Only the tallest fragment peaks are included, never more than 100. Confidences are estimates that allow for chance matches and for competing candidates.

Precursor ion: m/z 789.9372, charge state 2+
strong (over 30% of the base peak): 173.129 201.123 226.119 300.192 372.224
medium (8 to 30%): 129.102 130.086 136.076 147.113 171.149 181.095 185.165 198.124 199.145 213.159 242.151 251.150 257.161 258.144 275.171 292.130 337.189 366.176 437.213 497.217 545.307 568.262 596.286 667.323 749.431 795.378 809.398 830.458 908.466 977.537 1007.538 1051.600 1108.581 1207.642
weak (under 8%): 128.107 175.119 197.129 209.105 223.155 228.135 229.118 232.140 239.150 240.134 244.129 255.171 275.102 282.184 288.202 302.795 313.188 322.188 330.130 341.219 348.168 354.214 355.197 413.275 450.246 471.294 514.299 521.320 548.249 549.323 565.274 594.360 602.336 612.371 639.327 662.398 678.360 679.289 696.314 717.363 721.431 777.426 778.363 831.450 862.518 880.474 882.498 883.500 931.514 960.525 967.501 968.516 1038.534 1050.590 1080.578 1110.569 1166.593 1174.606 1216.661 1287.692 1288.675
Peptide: TVVLQAHLDMVPQK, probability 0.99
Mods: none
Molecular formula: C70H119N19O20S
Monoisotopic mass: 1577.8599 Da
Precursor error: -0.1 ppm
Share of listed intensity explained: 69%
Bonds covered: 12 of 13
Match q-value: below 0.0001
Protein: Cytosol non-specific dipeptidase (pepD, B4EUU6)
Organism: Proteus mirabilis
Order not fixed by the main ion series: T1-V2
What each peak is: 129.102 -> y1-H2O; 130.086 -> y1-NH3; 147.113 -> y1; 171.149 -> int(VV-CO); 173.129 -> a2; 185.165 -> int(VL-CO); 197.129 -> int(VP); 198.124 -> int(PQ-CO); 199.145 -> int(VV); 201.123 -> b2; 209.105 -> int(AH); 213.159 -> int(VL); 223.155 -> int(HL-CO); 226.119 -> int(PQ); 229.118 -> int(LD); 242.151 -> int(LQ); 251.150 -> int(HL); 257.161 -> y2-H2O; 258.144 -> y2-NH3; 275.171 -> y2; 282.184 -> b3-H2O; 300.192 -> b3; 313.188 -> int(LQA); 322.188 -> int(AHL); 341.219 -> int(VLQ); 354.214 -> y3-H2O; 355.197 -> y3-NH3; 366.176 -> int(HLD); 372.224 -> y3; 413.275 -> b4; 437.213 -> int(AHLD); 450.246 -> int(LQAH); 471.294 -> y4; 497.217 -> int(HLDM); 594.360 -> b6-H2O; 602.336 -> y5; 612.371 -> b6; 717.363 -> y6; 721.431 -> a7; 749.431 -> b7; 830.458 -> y7; 862.518 -> b8; 960.525 -> b9-NH3; 967.501 -> y8; 977.537 -> b9; 1038.534 -> y9; 1108.581 -> b10; 1166.593 -> y10; 1207.642 -> b11; 1287.692 -> b12-NH3

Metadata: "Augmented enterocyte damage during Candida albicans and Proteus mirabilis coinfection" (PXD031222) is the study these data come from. Species listed for the study: Candida albicans and Proteus mirabilis HI4320. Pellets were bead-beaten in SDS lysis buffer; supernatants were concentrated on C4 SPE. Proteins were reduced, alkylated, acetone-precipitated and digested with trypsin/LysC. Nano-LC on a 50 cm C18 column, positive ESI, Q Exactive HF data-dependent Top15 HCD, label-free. Conditions of this sample: strain: HI4320; medium: KBM cell culture medium; treatment: none (unconditioned medium); time: 5 h. The peptides come from proteins digested with trypsin. Measured on Q Exactive HF.